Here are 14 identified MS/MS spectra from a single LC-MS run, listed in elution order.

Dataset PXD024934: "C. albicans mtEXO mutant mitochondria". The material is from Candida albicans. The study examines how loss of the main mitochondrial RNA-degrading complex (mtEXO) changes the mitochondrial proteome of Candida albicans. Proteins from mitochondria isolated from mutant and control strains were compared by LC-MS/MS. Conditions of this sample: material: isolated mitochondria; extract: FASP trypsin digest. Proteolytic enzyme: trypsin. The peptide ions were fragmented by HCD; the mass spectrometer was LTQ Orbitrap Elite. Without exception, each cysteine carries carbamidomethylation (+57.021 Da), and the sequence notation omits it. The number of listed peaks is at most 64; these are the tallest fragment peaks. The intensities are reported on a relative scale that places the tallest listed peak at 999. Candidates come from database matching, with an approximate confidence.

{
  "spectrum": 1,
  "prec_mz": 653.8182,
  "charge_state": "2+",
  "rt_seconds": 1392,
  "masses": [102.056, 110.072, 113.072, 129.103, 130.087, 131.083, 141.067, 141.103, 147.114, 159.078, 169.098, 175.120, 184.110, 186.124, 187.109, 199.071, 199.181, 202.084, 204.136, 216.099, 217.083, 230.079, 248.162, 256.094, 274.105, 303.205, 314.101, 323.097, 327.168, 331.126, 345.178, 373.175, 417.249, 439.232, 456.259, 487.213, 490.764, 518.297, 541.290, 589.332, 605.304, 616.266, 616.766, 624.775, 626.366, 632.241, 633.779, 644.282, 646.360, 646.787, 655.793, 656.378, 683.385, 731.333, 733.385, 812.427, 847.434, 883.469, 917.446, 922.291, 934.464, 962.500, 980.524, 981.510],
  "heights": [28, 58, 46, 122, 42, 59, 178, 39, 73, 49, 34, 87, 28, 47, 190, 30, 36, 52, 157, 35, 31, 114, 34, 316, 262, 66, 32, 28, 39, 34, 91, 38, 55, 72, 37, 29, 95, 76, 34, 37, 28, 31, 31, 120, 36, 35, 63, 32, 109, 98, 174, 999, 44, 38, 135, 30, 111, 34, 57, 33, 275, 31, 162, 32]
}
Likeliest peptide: GTDVSNSGATNVGK
Probability: 0.99
Other contenders: nothing close
Modified residues: none | Molecular formula: C51H87N17O23 | Calculated mass: 1305.6161 Da | Bonds covered: 12 of 13 | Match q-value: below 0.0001 | From protein: calcium/calmodulin-dependent protein kinase (CMK2, Q59XV1)
Identified fragments: y1 = 147.114, y2 = 204.136, y3 = 303.205, y4 = 417.249, y5 = 518.297, y6 = 589.332, y7 = 646.360, y8 = 733.385, y9 = 847.434, y10 = 934.464, b2 = 159.078, b3 = 274.105, b4 = 373.175, y1-H2O = 129.103, y1-NH3 = 130.087, y2-H2O = 186.124, y2-NH3 = 187.109, y10-NH3 = 917.446, b2-H2O = 141.067, b3-H2O = 256.094, a2 = 131.083, a4 = 345.178, internal TD-H2O = 199.071, internal SN = 202.084, internal TN = 216.099, internal TD = 217.083

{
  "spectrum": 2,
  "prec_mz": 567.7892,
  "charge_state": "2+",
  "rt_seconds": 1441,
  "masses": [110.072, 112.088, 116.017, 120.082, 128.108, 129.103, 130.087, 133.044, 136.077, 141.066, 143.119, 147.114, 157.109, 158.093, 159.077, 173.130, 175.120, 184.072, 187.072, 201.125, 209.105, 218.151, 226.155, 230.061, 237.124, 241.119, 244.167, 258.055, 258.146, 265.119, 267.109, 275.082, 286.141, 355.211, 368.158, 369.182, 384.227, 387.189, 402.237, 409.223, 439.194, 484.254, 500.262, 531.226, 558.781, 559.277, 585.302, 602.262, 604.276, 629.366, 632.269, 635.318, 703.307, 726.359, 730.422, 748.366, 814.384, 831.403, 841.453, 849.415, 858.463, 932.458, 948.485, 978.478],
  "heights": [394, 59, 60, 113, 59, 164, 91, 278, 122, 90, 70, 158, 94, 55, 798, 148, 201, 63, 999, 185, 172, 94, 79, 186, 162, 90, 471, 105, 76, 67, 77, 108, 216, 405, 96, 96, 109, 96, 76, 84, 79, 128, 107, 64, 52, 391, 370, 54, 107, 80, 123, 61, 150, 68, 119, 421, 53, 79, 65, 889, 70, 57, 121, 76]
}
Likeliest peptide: RQTNPESFR
Probability: 0.90
Other contenders: nothing close
Modified residues: none | Molecular formula: C47H75N17O16 | Calculated mass: 1133.5578 Da | Bonds covered: 4 of 8 | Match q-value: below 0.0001 | From protein: Mitochondrial thiamine pyrophosphate carrier 1 (YHM1, A0A1D8PPR4)
Identified fragments: y1 = 175.120, y3 = 409.223, y5 = 635.318, y8 = 978.478, b4 = 500.262, b6 = 726.359, y1-H2O = 157.109, y1-NH3 = 158.093, precursor-H2O^2 = 558.781, precursor-NH3^2 = 559.277, immonium R-NH3 = 112.088, immonium F = 120.082
Likely interfering peptide: DAVTYTEHAK, charge 2, m/z 567.78; its peaks: y1 = 147.114, b2 = 187.072, y2 = 218.151, b3 = 286.141, y3 = 355.211, b4 = 387.189, y4 = 484.254, y5 = 585.302, y6 = 748.366, y7 = 849.415, y8 = 948.485

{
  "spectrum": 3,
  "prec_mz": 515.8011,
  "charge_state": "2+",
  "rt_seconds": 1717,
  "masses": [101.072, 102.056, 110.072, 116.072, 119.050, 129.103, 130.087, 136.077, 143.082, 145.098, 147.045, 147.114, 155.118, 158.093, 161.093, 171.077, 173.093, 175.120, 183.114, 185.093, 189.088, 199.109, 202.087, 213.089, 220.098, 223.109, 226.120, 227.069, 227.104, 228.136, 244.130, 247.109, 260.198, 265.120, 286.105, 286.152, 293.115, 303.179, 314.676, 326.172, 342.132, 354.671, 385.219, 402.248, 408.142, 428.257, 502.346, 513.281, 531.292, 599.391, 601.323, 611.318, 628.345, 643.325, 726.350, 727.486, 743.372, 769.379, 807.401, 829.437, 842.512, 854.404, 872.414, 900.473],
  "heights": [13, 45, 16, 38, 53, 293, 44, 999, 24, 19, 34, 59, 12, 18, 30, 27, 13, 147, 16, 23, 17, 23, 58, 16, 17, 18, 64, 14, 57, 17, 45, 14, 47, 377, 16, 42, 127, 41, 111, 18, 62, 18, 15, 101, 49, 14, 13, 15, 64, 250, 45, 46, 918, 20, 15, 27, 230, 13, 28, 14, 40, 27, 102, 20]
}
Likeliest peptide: STDKPTLIR
Probability: 0.90
Other contenders: nothing close
Modified residues: none | Molecular formula: C44H79N13O15 | Calculated mass: 1029.5819 Da | Bonds covered: 4 of 8 | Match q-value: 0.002
Identified fragments: y1 = 175.120, y5 = 599.391, y6 = 727.486, y7 = 842.512, b2 = 189.088, y1-NH3 = 158.093, b2-H2O = 171.077, b3-H2O = 286.105, a2 = 161.093

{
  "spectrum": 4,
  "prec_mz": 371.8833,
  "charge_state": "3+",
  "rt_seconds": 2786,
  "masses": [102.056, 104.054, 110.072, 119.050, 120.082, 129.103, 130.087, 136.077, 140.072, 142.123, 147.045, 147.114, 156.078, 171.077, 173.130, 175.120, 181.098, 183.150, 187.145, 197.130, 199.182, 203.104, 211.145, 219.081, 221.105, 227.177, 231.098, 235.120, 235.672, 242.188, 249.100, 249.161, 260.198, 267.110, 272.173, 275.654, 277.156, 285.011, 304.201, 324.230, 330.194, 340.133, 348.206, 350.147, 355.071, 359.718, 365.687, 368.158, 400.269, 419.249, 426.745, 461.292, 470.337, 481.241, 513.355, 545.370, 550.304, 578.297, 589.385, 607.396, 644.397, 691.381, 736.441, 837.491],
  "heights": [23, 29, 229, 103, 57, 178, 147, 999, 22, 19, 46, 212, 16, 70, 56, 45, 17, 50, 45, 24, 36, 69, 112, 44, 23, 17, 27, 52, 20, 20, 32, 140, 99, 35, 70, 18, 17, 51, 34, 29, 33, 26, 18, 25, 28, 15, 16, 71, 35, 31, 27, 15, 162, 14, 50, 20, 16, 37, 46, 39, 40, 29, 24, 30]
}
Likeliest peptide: YLTEHPLIK
Probability: 0.99
Other contenders: nothing close
Modified residues: none | Molecular formula: C53H84N12O14 | Calculated mass: 1112.6230 Da | Bonds covered: 7 of 8 | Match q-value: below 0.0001 | From protein: Succinate-semialdehyde dehydrogenase (UGA2, Q59T88)
Identified fragments: y1 = 147.114, y2 = 260.198, y3^2 = 187.145, y4 = 470.337, y4^2 = 235.672, y5 = 607.396, y5^2 = 304.201, y6 = 736.441, y7 = 837.491, y7^2 = 419.249, b2 = 277.156, y1-H2O = 129.103, y1-NH3 = 130.087, y2-H2O = 242.188, y6-H2O^2 = 359.718, a2 = 249.161, internal PL-CO = 183.150, internal LI-CO = 199.182, internal TE-CO = 203.104, internal PL = 211.145, internal LI = 227.177, internal TE = 231.098, internal HP = 235.120, internal EH-H2O = 249.100, internal EH = 267.110, internal PLI = 324.230, internal HPL = 348.206, internal TEH-H2O = 350.147, internal TEH = 368.158, internal HPLI = 461.292, internal LTEH = 481.241, immonium E = 102.056, immonium H = 110.072, immonium Y = 136.077

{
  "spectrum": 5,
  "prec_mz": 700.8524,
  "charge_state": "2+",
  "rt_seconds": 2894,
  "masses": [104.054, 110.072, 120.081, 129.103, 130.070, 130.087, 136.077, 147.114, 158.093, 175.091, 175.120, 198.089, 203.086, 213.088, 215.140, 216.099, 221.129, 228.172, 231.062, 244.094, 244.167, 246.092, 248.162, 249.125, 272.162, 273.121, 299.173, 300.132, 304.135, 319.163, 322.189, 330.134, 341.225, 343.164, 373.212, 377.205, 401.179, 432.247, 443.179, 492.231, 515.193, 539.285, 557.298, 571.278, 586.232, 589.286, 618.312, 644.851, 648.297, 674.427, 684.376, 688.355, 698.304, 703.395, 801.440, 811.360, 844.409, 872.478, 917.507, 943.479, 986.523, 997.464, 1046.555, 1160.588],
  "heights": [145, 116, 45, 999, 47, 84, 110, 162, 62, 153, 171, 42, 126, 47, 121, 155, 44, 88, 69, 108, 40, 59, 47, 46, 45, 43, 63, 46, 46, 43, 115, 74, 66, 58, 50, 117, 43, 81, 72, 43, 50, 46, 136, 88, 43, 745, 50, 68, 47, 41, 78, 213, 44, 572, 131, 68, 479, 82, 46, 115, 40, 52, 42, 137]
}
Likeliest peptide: DDVKVPEGELGDK
Probability: 0.99
Other contenders: nothing close
Modified residues: none | Molecular formula: C59H97N15O24 | Calculated mass: 1399.6831 Da | Bonds covered: 8 of 12 | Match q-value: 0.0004 | From protein: Eukaryotic translation initiation factor 5A (ANB1, O94083)
Identified fragments: y1 = 147.114, y3 = 319.163, y4 = 432.247, y6 = 618.312, y8 = 844.409, y9 = 943.479, b2 = 231.062, b3 = 330.134, b5 = 557.298, y1-H2O = 129.103, y1-NH3 = 130.087, b5-H2O = 539.285

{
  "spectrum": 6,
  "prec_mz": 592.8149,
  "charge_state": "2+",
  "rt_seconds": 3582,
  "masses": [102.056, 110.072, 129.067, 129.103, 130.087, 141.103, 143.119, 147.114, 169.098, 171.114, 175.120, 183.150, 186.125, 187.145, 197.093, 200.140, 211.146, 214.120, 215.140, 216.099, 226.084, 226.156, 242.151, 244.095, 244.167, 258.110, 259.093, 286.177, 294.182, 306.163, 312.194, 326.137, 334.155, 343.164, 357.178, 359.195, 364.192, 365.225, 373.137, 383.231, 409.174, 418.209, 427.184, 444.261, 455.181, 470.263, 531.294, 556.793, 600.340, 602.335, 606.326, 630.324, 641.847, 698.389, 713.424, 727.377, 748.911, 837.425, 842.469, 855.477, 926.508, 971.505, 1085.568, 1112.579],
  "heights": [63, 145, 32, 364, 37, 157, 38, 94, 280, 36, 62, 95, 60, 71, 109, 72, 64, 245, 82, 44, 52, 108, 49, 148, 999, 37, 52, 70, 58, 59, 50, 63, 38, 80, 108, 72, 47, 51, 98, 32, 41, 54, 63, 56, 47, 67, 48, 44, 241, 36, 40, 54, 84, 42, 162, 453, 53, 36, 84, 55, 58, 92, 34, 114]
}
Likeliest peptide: VNEELGALDPK
Probability: 0.99
Other contenders: nothing close
Modified residues: none | Molecular formula: C51H85N13O19 | Calculated mass: 1183.6085 Da | Bonds covered: 7 of 10 | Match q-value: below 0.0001 | From protein: fumarate hydratase (FUM12, A0A1D8PKV4)
Identified fragments: y1 = 147.114, y2 = 244.167, y3 = 359.195, y6 = 600.340, y7 = 713.424, y8 = 842.469, y9 = 971.505, b2 = 214.120, b3 = 343.164, y1-H2O = 129.103, y1-NH3 = 130.087, y2-H2O = 226.156, b2-NH3 = 197.093, b3-NH3 = 326.137, b4-NH3 = 455.181, a2 = 186.125, internal LGA = 242.151, internal GALD = 357.178, internal NEE = 373.137, immonium E = 102.056
Likely interfering peptide: APLTIAVGEAKPGETAPR, charge 3, m/z 593.34; its peaks: b2 = 169.098, y1 = 175.120, b4 = 383.231, y4 = 444.261, y6 = 630.324, y7 = 727.377, y8 = 855.477, y9 = 926.508, y11 = 1112.579

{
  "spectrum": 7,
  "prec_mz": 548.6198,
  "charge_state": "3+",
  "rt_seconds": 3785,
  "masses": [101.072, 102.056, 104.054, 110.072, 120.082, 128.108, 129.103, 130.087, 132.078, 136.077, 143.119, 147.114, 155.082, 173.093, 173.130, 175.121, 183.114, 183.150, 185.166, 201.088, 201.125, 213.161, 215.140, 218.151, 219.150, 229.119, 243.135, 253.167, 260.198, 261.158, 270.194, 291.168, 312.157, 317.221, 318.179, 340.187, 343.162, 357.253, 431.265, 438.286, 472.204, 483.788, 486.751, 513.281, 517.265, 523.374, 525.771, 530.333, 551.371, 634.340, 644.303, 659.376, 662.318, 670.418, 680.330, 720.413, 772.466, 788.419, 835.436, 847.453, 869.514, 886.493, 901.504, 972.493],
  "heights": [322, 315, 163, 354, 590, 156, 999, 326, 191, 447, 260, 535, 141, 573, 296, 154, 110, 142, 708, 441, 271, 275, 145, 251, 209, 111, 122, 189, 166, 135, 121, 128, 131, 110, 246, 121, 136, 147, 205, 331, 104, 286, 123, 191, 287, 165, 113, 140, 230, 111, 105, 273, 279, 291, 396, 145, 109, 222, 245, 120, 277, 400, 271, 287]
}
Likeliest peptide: VTTEQIHDTSFPIR
Probability: 0.90
Other contenders: nothing close
Modified residues: none | Molecular formula: C72H114N20O24 | Calculated mass: 1642.8315 Da | Bonds covered: 5 of 13 | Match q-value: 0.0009 | From protein: coproporphyrinogen oxidase (HEM13, Q59MR4)
Identified fragments: y1 = 175.121, y6 = 720.413, y7 = 835.436, y8 = 972.493, y8^2 = 486.751, b2 = 201.125, y2-H2O = 270.194, b2-H2O = 183.114, a2 = 173.130, immonium Q = 101.072, immonium E = 102.056, immonium H = 110.072, immonium F = 120.082

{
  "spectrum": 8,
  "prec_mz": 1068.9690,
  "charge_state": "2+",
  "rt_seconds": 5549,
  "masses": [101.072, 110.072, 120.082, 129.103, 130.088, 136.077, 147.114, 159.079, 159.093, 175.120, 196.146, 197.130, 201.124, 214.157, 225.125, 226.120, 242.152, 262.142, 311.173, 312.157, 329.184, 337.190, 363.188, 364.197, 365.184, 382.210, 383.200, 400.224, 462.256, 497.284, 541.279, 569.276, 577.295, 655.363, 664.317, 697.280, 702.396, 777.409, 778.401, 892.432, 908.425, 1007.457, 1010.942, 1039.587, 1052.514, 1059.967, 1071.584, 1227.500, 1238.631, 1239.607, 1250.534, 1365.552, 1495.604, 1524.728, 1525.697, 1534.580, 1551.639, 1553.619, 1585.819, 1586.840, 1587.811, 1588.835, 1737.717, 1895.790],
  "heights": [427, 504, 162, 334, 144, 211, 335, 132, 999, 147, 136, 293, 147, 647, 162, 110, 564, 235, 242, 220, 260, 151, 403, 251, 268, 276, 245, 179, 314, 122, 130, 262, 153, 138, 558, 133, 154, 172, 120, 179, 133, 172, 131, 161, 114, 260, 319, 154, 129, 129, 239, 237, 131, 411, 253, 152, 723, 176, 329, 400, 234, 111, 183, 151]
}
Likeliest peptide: QLSAWGEDNEDDISDVTDK
Probability: 0.99
Other contenders: nothing close
Modified residues: none | Molecular formula: C88H133N23O39 | Calculated mass: 2135.9131 Da | Bonds covered: 15 of 18 | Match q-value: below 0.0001 | From protein: Lipid-binding protein (PIL1, A0A1D8PDD1)
Identified fragments: y1 = 147.114, y2 = 262.142, y3 = 363.188, y4 = 462.256, y5 = 577.295, y6 = 664.317, y7 = 777.409, y8 = 892.432, y9 = 1007.457, y11 = 1250.534, y12 = 1365.552, y14 = 1551.639, y15 = 1737.717, y17 = 1895.790, b2 = 242.152, b3 = 329.184, b4 = 400.224, y1-H2O = 129.103, y1-NH3 = 130.088, b2-NH3 = 225.125, b3-H2O = 311.173, b3-NH3 = 312.157, b4-H2O = 382.210, b4-NH3 = 383.200, b5-NH3 = 569.276, b11-H2O = 1227.500, a1 = 101.072, a2 = 214.157, precursor-H2O^2 = 1059.967, internal SA = 159.079, internal LS = 201.124, immonium W = 159.093

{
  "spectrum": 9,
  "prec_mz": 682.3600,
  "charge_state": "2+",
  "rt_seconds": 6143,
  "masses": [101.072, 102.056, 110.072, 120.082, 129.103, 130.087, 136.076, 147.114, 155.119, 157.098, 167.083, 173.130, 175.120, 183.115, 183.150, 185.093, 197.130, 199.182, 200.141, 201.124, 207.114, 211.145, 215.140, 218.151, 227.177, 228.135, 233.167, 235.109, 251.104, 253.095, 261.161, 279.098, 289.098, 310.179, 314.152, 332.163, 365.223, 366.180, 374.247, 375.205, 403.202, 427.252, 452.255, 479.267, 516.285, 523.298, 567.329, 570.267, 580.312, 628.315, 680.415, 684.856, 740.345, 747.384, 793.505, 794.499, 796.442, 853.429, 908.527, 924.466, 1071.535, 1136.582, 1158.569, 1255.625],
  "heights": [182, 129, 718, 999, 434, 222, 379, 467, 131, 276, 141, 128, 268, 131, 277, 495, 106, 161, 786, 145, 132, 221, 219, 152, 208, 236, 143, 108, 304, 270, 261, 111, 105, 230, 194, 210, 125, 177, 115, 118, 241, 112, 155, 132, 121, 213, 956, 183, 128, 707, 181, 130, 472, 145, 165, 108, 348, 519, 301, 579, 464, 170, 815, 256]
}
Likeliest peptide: NIFEICQAAGIK
Probability: 0.90
Other contenders: nothing close
Modified residues: only the fixed ones | Molecular formula: C60H98N16O18S | Calculated mass: 1362.6966 Da | Bonds covered: 4 of 11 | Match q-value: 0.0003 | From protein: Small ribosomal subunit protein uS5m (CAALFM_C110470WA, A0A1D8PEV9)
Identified fragments: y1 = 147.114, y7 = 747.384, y10 = 1136.582, b2 = 228.135, b3 = 375.205, y1-H2O = 129.103, y1-NH3 = 130.087, a2 = 200.141, immonium Q = 101.072, immonium E = 102.056, immonium F = 120.082
Likely interfering peptide: FGIHDLLPPTPR, charge 2, m/z 681.88; its peaks: y1 = 175.120, y5 = 567.329, b5 = 570.267, y6 = 680.415, b7 = 796.442, y8 = 908.527

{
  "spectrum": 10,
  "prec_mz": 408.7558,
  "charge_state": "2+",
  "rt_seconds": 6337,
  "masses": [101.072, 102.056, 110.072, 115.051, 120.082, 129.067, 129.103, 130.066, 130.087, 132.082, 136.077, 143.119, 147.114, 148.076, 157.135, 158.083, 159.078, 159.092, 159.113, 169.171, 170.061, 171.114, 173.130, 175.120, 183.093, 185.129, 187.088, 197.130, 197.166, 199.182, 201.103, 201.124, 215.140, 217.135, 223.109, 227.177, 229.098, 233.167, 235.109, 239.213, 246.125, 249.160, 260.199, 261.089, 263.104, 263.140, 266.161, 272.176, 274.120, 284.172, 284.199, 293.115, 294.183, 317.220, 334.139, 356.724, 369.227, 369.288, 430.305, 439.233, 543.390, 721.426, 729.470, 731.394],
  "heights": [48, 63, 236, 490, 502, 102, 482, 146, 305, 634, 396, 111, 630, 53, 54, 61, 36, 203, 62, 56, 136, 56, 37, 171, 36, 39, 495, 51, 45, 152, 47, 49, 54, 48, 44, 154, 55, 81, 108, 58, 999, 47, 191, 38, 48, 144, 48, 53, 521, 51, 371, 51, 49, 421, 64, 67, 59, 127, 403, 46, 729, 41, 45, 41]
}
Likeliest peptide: SWLLGLK
Probability: 0.99
Other contenders: nothing close
Modified residues: none | Molecular formula: C40H65N9O9 | Calculated mass: 815.4905 Da | Bonds covered: 6 of 6 | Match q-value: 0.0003 | From protein: Uncharacterized protein (AEP3, A0A1D8PFY1)
Identified fragments: y1 = 147.114, y2 = 260.199, y3 = 317.220, y4 = 430.305, y5 = 543.390, y6 = 729.470, b2 = 274.120, y1-H2O = 129.103, y1-NH3 = 130.087, y6-NH3^2 = 356.724, a2 = 246.125, internal LG-CO = 143.119, internal LG = 171.114, internal LL-CO = 199.182, internal LL = 227.177, internal LLG = 284.199, immonium W = 159.092

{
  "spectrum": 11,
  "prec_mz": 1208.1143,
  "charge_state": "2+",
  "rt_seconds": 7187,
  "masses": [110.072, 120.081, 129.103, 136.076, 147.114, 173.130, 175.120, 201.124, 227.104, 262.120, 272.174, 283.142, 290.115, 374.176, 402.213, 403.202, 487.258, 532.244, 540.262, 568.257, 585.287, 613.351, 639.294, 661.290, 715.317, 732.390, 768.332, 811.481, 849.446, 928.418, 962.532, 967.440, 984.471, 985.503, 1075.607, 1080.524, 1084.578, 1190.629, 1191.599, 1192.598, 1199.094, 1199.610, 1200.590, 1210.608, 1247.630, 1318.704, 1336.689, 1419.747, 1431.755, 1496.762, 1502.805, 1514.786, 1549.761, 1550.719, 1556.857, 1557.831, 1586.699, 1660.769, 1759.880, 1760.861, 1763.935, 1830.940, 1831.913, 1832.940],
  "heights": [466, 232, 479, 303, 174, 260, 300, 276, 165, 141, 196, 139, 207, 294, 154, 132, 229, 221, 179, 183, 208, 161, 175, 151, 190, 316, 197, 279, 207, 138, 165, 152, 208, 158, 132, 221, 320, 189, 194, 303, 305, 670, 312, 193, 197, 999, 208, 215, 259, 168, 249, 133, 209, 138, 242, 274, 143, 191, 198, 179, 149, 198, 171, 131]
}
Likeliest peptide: QATFHAEQAIAYGTDVVGGINPR
Probability: 0.90
Other contenders: nothing close
Modified residues: none | Molecular formula: C106H163N31O34 | Calculated mass: 2414.1979 Da | Bonds covered: 10 of 22 | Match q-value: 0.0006 | From protein: Succinate--CoA ligase [ADP-forming] subunit alpha, mitochondrial (LSC1, Q5A8X6)
Identified fragments: y1 = 175.120, y2 = 272.174, y6 = 613.351, y8 = 811.481, y11 = 1084.578, y12 = 1247.630, y14 = 1431.755, y15 = 1502.805, y17 = 1759.880, y18 = 1830.940, b5 = 585.287, b9 = 984.471, b3-H2O = 283.142, b5-NH3 = 568.257, b6-NH3 = 639.294, b7-NH3 = 768.332, b9-NH3 = 967.440, b10-NH3 = 1080.524, b15-H2O = 1586.699, precursor-H2O^2 = 1199.094, precursor-NH3^2 = 1199.610, immonium H = 110.072, immonium F = 120.081, immonium Y = 136.076

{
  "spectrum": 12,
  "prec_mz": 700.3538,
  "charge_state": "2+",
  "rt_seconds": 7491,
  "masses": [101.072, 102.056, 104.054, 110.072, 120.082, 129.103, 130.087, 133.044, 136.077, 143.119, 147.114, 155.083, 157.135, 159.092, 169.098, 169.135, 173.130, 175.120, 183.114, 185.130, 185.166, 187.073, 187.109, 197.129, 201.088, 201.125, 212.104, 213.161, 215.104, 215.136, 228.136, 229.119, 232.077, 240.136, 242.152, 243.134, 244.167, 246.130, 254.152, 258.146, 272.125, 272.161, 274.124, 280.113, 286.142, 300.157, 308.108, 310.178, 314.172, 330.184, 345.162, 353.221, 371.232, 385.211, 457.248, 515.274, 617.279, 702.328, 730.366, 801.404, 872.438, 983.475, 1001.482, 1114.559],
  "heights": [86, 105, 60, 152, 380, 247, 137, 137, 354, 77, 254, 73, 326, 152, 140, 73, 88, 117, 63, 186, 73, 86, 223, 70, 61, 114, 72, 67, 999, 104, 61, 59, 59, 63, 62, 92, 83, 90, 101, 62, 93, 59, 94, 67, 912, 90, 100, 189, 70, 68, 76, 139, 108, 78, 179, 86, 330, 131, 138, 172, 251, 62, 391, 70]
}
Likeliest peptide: VDAIEAAICFYK
Probability: 0.99
Other contenders: nothing close
Modified residues: only the fixed ones | Molecular formula: C64H98N14O19S | Calculated mass: 1398.6853 Da | Bonds covered: 10 of 11 | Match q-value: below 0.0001 | From protein: Mitochondrial import receptor subunit TOM20 (TOM20, Q5AIA0)
Identified fragments: y1 = 147.114, y2 = 310.178, y3 = 457.248, y4 = 617.279, y5 = 730.366, y6 = 801.404, y7 = 872.438, y8 = 1001.482, y9 = 1114.559, b2 = 215.104, b3 = 286.142, y1-H2O = 129.103, y1-NH3 = 130.087, y8-H2O = 983.475, a2 = 187.109, a3 = 258.146, internal AI-CO = 157.135, internal AI = 185.130, internal DA = 187.073, internal EA = 201.088, internal IE = 243.134, internal IC-CO = 246.130, internal EAA = 272.125, internal IC = 274.124, internal CF-CO = 280.113, internal DAI = 300.157, internal CF = 308.108, internal AIE = 314.172, internal AIC = 345.162, internal AIEA = 385.211, immonium E = 102.056, immonium F = 120.082, immonium C(cam) = 133.044, immonium Y = 136.077

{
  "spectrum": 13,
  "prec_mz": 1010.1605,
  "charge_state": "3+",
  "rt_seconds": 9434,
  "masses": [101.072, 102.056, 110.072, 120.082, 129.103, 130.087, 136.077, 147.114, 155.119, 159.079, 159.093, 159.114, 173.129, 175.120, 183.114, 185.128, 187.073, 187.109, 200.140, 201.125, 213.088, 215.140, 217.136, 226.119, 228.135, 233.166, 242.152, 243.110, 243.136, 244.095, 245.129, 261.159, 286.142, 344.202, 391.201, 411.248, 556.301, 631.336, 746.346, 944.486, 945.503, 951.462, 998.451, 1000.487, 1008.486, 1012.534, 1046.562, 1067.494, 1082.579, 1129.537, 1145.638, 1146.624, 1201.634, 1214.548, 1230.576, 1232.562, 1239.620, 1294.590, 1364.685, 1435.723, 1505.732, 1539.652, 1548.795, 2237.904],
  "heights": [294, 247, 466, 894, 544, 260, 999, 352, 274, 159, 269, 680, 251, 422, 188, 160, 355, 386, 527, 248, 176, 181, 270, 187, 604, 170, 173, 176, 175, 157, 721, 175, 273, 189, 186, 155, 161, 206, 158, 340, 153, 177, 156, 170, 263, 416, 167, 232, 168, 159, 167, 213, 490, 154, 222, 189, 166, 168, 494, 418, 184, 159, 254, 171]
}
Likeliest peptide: SVETGEGIDYATGEALAYGSLALEGYHVR
Probability: 0.90
Other contenders: nothing close
Modified residues: none | Molecular formula: C133H202N34O47 | Calculated mass: 3027.4462 Da | Bonds covered: 9 of 28 | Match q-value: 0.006 | From protein: 2-oxoglutarate dehydrogenase, mitochondrial (KGD1, A0A1D8PJ26)
Identified fragments: y1 = 175.120, y3 = 411.248, y5 = 631.336, y8 = 944.486, y11 = 1201.634, y12 = 1364.685, y13 = 1435.723, y14 = 1548.795, b2 = 187.109, y4-H2O = 556.301, a2 = 159.114, internal GEG = 244.095, internal GID = 286.142, immonium E = 102.056, immonium H = 110.072, immonium Y = 136.077

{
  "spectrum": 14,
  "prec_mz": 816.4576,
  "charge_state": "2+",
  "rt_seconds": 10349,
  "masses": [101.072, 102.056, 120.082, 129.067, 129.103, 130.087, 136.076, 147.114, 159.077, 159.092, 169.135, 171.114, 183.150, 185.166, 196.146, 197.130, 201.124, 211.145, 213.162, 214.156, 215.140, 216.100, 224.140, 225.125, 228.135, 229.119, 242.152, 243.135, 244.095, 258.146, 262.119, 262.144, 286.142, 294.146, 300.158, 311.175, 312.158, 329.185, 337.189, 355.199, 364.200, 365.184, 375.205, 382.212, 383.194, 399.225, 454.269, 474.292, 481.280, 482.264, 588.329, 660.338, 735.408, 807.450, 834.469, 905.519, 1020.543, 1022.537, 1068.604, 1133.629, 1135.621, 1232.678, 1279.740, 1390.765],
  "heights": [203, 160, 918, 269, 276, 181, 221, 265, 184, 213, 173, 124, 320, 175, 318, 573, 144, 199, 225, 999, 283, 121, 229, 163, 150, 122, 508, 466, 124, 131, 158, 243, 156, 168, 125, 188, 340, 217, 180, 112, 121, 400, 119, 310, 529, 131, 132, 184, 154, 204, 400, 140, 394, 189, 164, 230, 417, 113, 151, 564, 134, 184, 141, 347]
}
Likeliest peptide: QLSAVLDAVFNLVDK
Probability: 0.99
Other contenders: nothing close
Modified residues: none | Molecular formula: C74H122N18O23 | Calculated mass: 1630.8930 Da | Bonds covered: 12 of 14 | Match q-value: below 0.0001 | From protein: DUF1682 family protein (CAALFM_C207010WA, A0A1D8PHU4)
Identified fragments: y1 = 147.114, y2 = 262.144, y4 = 474.292, y5 = 588.329, y6 = 735.408, y7 = 834.469, y8 = 905.519, y9 = 1020.543, y10 = 1133.629, y11 = 1232.678, y13 = 1390.765, b2 = 242.152, b3 = 329.185, y1-H2O = 129.103, y1-NH3 = 130.087, b2-H2O = 224.140, b2-NH3 = 225.125, b3-H2O = 311.175, b3-NH3 = 312.158, b4-H2O = 382.212, b4-NH3 = 383.194, b5-H2O = 481.280, b5-NH3 = 482.264, a1 = 101.072, a2 = 214.156, precursor-H2O^2 = 807.450, internal SA = 159.077, internal AV = 171.114, internal VL-CO = 185.166, internal LS = 201.124, internal VL = 213.162, internal NL = 228.135, internal LD = 229.119, internal SAV = 258.146, internal FN = 262.119, internal DAV = 286.142, internal LDA = 300.158, internal FNL = 375.205, internal AVLD = 399.225, immonium F = 120.082